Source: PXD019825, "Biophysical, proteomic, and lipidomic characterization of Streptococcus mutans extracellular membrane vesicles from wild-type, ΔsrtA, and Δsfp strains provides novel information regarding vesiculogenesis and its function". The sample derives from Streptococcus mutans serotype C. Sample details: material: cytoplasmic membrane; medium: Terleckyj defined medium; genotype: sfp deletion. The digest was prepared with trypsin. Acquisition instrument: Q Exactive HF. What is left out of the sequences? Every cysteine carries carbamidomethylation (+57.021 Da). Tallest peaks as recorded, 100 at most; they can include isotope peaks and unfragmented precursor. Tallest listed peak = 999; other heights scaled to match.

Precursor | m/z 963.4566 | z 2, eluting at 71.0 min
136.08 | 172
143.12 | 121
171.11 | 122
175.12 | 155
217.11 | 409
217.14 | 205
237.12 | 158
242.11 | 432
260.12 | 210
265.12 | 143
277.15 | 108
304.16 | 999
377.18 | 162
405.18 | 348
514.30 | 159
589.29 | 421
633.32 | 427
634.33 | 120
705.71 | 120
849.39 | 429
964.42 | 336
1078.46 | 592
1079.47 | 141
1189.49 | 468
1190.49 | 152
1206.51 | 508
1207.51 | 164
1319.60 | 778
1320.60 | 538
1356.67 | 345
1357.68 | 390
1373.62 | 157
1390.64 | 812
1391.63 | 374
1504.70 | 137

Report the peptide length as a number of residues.
Residues: 17.

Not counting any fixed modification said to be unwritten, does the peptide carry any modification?
No.

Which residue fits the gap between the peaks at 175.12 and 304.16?
Here the gap is 129.04, a match for glutamate (E) with its residue mass of 129.04.

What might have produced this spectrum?
SATYLALQNDTDLTDER
How sure: confident

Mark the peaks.
175.12: y1 +R
304.16: y2 +E
633.32: y5 +LTD
849.39: y7 +TD
1078.46: y9 +ND
1206.51: y10 +Q
1319.60: y11 +L
1390.64: y12 +A
260.12: b3 +SAT
1189.49: y10-NH3
1373.62: y12-NH3
242.11: b3-H2O
405.18: b4-H2O
589.29: b6-H2O
237.12: TY-CO internal
265.12: TY internal
277.15: YL internal
136.08: immonium Y
634.33: y5 isotope
1079.47: y9 isotope
1190.49: y10-NH3 isotope
1207.51: y10 isotope
1320.60: y11 isotope

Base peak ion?
At m/z 304.16: y2, corresponding to the last 2 residues (ER), charge 1+.

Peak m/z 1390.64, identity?
That peak, m/z 1390.64, is y12: the last 12 residues (ALQNDTDLTDER), charge 1+.